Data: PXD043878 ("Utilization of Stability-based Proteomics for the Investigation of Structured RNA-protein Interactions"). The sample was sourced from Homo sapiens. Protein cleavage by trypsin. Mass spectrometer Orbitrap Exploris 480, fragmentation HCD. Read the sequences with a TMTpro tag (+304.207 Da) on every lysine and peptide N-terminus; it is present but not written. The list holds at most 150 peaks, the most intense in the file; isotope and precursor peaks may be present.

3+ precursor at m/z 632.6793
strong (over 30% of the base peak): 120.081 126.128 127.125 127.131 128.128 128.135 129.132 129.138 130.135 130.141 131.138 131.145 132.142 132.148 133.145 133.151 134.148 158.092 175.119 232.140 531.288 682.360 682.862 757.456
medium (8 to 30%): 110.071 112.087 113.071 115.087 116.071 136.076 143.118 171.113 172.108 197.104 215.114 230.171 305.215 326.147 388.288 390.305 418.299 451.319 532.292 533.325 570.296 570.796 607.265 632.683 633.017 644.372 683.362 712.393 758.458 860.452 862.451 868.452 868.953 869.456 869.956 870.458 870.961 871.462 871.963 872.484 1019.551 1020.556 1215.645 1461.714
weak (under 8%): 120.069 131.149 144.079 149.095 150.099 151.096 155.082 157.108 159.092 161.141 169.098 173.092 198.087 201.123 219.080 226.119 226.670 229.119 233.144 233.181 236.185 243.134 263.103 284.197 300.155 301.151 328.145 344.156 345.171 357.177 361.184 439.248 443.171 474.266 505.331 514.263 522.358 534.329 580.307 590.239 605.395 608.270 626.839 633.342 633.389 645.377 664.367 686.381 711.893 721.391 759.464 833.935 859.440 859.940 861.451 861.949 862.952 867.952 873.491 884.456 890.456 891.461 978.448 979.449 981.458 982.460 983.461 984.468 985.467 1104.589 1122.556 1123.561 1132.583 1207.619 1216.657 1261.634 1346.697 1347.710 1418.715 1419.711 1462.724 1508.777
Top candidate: IDMGRFDLIGLEGR 99%
PTMs: only the fixed ones
Elemental formula: C77[13C]7H139N21[15N]2O24S
Calculated monoisotopic mass: 1895.0260 Da
Precursor mass error: -5.2 ppm
Intensity explained: 80%
Cleavages seen: 13 of 13
From protein: Helicase SRCAP (SRCAP, Q6ZRS2)
Observed mass: 1895.016 Da
Assignments: 175.119 y(1) +R, 232.140 y(2) +G, 361.184 y(3) +E, 474.266 y(4) +L, 531.288 y(5) +G, 644.372 y(6) +I, 757.456 y(7) +L, 872.484 y(8) +D, 1019.551 y(9) +F, 682.360 y(12)++ +MGR, 418.299 b(1) +I, 533.325 b(2) +D, 664.367 b(3) +M, 721.391 b(4) +G, 439.248 b(5)++ +R, 570.296 b(7)++ +FD, 626.839 b(8)++ +L, 711.893 b(10)++ +IG, 157.108 y(1)-H2O, 158.092 y(1)-NH3, 215.114 y(2)-NH3, 344.156 y(3)-NH3, 514.263 y(5)-NH3, 1215.645 y(11)-NH3, 1346.697 y(12)-NH3, 1461.714 y(13)-NH3, 1122.556 b(7)-NH3, 390.305 a(1), 505.331 a(2), 632.683 precursor+++, 143.118 internal-IG-CO, 171.113 internal-IG, 201.123 internal-DL-CO, 229.119 internal-DL, 243.134 internal-LE, 263.103 internal-FD, 284.197 internal-LIG, 300.155 internal-GLE, 345.171 internal-MGR, 357.177 internal-GLEG, 532.292 internal-RFDL, 112.087 immonium R-NH3, 120.081 immonium F, 305.215 whole tag, 126.128 tag reporter, 127.125 tag reporter, 127.131 tag reporter, 128.128 tag reporter, 128.135 tag reporter, 129.132 tag reporter, 129.138 tag reporter, 130.135 tag reporter, 130.141 tag reporter, 131.138 tag reporter, 131.145 tag reporter, 131.149 tag reporter, 132.142 tag reporter, 132.148 tag reporter, 133.145 tag reporter, 133.151 tag reporter, 134.148 tag reporter, 233.144 y(2) 13C, 534.329 b(2) 13C, 570.796 b(7)++ 13C, 633.017 precursor+++ 13C, 645.377 y(6) 13C, 682.862 y(12)++ 13C, 683.362 y(12)++ 13C2, 712.393 b(10)++ 13C, 758.458 y(7) 13C, 759.464 y(7) 13C2, 873.491 y(8) 13C, 1020.556 y(9) 13C, 1123.561 b(7)-NH3 13C, 1216.657 y(11)-NH3 13C, 1347.710 y(12)-NH3 13C, 1462.724 y(13)-NH3 13C